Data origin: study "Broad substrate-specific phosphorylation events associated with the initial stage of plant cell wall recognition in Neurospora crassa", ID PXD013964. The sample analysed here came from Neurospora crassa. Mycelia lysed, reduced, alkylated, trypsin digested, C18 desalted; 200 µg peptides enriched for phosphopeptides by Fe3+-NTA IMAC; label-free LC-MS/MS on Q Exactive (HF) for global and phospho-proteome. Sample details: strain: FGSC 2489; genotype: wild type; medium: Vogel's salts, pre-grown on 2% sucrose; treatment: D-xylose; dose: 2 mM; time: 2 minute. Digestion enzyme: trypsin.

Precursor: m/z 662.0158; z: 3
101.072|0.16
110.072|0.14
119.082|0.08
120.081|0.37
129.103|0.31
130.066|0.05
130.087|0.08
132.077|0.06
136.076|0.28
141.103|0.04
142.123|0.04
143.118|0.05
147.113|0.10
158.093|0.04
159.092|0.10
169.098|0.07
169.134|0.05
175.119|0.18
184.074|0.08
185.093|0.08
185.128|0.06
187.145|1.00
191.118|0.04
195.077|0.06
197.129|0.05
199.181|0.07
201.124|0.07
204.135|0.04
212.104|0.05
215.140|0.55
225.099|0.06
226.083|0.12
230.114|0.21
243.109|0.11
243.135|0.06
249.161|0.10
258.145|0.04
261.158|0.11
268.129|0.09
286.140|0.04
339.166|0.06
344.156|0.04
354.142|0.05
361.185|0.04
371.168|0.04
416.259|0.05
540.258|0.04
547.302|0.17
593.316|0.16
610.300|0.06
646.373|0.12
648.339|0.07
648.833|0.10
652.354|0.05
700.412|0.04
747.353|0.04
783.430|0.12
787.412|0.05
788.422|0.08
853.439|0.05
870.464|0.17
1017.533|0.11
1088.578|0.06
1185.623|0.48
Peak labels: 175.119 y1 +R | 416.259 y3 +QL | 547.302 y4 +M | 646.373 y5 +V | 783.430 y6 +H | 870.464 y7 +S | 1017.533 y8 +F | 1088.578 y9 +A | 1185.623 y10 +P | 593.316 y10 2+ | 215.140 b2 +TL | 158.093 y1-NH3 | 853.439 y7-NH3 | 648.339 y11-H2O 2+ | 648.833 y11-NH3 2+ | 197.129 b2-H2O | 187.145 a2 | 141.103 int PA-CO | 169.098 int PA | 212.104 int TQ-H2O | 225.099 int SH | 230.114 int TQ | 243.109 int QN | 344.156 int TQN | 371.168 int QNQ | 540.258 int PAFSH | 101.072 immonium Q | 110.072 immonium H | 120.081 immonium F
Rank 1: TLITQNQPAFSHVMQLR, probability 99%
Mass error: -5.3 ppm
Taxon: Neurospora crassa
Observed mass: 1983.026 Da